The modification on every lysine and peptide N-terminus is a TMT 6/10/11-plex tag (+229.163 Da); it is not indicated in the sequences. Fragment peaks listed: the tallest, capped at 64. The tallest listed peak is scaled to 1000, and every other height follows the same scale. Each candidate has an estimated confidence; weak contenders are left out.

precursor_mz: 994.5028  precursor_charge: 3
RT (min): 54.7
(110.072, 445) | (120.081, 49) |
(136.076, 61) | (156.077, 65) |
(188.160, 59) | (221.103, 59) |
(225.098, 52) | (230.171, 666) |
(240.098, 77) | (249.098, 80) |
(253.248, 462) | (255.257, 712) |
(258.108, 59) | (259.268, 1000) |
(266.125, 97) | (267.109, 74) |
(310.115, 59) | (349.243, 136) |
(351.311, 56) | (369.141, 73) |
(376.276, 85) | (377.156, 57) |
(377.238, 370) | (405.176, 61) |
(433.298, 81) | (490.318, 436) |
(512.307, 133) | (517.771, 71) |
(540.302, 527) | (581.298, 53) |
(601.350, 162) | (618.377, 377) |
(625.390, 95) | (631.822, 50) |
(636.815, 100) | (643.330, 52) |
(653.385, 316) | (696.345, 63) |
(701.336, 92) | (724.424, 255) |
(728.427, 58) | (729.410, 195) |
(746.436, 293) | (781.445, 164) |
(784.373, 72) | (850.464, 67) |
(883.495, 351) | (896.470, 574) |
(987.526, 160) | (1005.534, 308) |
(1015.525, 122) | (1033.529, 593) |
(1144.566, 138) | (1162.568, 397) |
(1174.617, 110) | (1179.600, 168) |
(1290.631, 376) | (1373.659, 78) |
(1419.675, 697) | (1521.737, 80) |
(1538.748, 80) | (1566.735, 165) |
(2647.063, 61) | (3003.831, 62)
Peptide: FYLAGN[+0.9840]HEQEFLQYQHQQGGK
Estimated probability: 99%
Competing matches: none in contention
Modifications: deamidation on N6 | Error: -0.3 ppm | Intensity explained: 72% | Residues whose order the peaks leave open: L12-Q13, Y14-Q15
Labelled peaks: 110.07 [immonium H] | 120.08 [immonium F] | 136.08 [immonium Y] | 230.17 [whole tag] | 240.10 [internal-EQ-H2O] | 249.10 [internal-HE-H2O] | 258.11 [internal-EQ] | 266.13 [internal-QH] | 267.11 [internal-HE] | 310.12 [internal-GN[+0.9840]H] | 349.24 [a1+] | 376.28 [y1+] | 377.24 [b1+] | 405.18 [internal-QEF] | 433.30 [y2+] | 490.32 [y3+] | 512.31 [a2+] | 540.30 [b2+] | 601.35 [y4-NH3+] | 618.38 [y4+] | 625.39 [a3+] | 636.82 [b9-H2O++] | 643.33 [y9-NH3++] | 653.39 [b3+] | 701.34 [b10-H2O++] | 724.42 [b4+] | 729.41 [y5-NH3+] | 746.44 [y5+] | 781.45 [b5+] | 883.50 [y6+] | 896.47 [b6+] | 1005.53 [a7+] | 1015.53 [b7-H2O+] | 1033.53 [b7+] | 1144.57 [b8-H2O+] | 1162.57 [b8+] | 1174.62 [y8+] | 1290.63 [b9+] | 1419.68 [b10+] | 1538.75 [a11+] | 1566.74 [b11+]

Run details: Organism of origin: Lathyrus oleraceus subsp. oleraceus. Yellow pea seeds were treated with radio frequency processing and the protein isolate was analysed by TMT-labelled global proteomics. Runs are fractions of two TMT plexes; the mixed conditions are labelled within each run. Recorded for this sample: material: seed protein isolate. Proteins were digested with trypsin. Spectra were acquired on Q Exactive.